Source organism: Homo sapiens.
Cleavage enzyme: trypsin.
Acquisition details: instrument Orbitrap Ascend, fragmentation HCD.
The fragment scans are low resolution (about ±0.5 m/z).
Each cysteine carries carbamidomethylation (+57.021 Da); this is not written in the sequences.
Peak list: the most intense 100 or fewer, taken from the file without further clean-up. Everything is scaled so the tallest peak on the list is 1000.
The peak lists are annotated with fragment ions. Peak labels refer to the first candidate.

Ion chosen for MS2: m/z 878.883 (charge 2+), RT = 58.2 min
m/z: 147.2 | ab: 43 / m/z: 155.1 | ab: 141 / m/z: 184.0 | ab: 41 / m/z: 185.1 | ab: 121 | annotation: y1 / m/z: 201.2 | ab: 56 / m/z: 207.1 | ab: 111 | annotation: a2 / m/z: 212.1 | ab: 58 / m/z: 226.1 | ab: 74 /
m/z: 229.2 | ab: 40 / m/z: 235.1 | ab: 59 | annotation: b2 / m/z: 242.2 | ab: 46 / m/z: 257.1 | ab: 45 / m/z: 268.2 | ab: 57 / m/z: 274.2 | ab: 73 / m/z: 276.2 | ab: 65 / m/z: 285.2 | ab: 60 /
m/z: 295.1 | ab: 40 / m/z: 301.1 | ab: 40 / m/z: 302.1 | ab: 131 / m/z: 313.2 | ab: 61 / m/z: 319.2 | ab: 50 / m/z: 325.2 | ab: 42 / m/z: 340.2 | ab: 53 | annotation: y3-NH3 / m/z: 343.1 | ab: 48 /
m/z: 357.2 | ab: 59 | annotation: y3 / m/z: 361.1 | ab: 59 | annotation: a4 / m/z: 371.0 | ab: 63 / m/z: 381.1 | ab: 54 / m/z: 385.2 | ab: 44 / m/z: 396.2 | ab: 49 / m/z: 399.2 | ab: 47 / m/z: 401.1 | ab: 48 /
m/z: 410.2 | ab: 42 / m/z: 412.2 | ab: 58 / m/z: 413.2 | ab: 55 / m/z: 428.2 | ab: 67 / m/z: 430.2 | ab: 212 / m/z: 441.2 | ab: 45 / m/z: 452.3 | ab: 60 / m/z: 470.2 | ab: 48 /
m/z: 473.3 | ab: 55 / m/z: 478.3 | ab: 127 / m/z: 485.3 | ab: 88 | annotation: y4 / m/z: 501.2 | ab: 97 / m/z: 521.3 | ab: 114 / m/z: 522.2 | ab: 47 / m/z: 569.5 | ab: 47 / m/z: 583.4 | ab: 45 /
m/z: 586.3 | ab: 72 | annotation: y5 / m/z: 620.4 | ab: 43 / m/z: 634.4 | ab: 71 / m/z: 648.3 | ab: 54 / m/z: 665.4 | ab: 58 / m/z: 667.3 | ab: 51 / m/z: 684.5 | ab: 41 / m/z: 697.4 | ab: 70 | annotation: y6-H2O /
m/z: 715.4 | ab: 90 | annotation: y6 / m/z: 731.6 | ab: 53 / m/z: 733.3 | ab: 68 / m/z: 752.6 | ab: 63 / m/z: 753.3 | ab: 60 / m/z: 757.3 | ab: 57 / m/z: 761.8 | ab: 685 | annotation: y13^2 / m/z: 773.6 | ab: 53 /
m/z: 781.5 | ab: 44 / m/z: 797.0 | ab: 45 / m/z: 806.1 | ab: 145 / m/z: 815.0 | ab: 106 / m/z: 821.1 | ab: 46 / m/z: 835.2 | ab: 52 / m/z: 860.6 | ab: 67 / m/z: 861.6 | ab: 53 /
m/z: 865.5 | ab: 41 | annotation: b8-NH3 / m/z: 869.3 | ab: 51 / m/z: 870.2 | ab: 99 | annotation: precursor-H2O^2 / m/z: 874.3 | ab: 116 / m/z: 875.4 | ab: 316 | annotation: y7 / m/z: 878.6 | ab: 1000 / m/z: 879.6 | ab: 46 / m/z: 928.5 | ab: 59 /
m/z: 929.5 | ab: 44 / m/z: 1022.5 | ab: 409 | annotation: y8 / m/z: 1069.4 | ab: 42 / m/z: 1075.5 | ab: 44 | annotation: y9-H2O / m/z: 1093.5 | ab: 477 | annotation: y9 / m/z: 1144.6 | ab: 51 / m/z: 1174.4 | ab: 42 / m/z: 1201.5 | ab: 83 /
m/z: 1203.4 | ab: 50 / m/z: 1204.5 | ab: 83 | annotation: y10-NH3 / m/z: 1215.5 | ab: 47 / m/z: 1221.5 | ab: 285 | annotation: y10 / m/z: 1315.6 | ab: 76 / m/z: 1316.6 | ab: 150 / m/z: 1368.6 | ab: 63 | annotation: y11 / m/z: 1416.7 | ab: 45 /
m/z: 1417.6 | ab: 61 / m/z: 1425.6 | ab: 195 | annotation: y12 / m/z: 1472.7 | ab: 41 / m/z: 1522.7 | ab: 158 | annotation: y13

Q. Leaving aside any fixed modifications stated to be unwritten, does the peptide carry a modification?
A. Yes, the peptide bears a heavy SILAC label on R15.

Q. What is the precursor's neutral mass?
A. Mass (neutral) 1755.751 Da, computed as (m/z − 1.00728) × 2.

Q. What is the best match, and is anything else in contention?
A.
  SFPGFQAFCETQGDR[Label:13C(6)15N(4)] (prob. 99%)

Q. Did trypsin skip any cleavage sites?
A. No, none.

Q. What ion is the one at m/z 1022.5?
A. The annotation at m/z 1022.5 is y8, which stands for the last 8 residues (FCETQGDR), charge 1+.

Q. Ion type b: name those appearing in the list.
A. b2.